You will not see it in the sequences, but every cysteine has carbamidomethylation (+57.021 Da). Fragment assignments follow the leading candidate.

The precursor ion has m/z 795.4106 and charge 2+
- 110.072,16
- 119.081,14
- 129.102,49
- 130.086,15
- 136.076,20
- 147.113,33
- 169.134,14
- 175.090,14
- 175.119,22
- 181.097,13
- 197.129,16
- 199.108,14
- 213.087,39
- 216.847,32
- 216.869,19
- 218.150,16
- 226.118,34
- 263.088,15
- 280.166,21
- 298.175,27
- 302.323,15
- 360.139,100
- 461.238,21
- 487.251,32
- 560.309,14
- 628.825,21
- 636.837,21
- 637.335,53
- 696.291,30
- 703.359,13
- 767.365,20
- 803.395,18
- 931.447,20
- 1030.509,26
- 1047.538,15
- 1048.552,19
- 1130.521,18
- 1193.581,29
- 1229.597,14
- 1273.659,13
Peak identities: 147.113 [y1], 487.251 [y4], 803.395 [y7], 931.447 [y8], 1030.509 [y9], 1193.581 [y10], 197.129 [b2], 298.175 [b3], 560.309 [b5], 129.102 [y1-H2O], 130.086 [y1-NH3], 280.166 [b3-H2O], 169.134 [a2], 461.238 [internal PTVY], 136.076 [imm. Y]
Match: VPTVYVQTTNPDQK [near certain]
Elemental formula: C70H112N18O24; Theoretical neutral mass: 1588.8097 Da; Precursor error: -1.9 ppm; Bond coverage: 8 of 13; Protein's organism: Giardia duodenalis; Measured neutral mass: 1588.807 Da; Order taken from the database: V1-P2, T8-N10, P11-Q13

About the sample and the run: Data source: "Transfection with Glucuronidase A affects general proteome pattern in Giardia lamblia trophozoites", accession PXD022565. Species sampled: Giardia duodenalis assemblage B. Sample conditions: strain: WBC6; material: trophozoites; genotype: wild type (untransfected); medium: modified TYI-S-33. Digestion of the proteins employed trypsin. How were the spectra acquired? On Q Exactive HF, using HCD.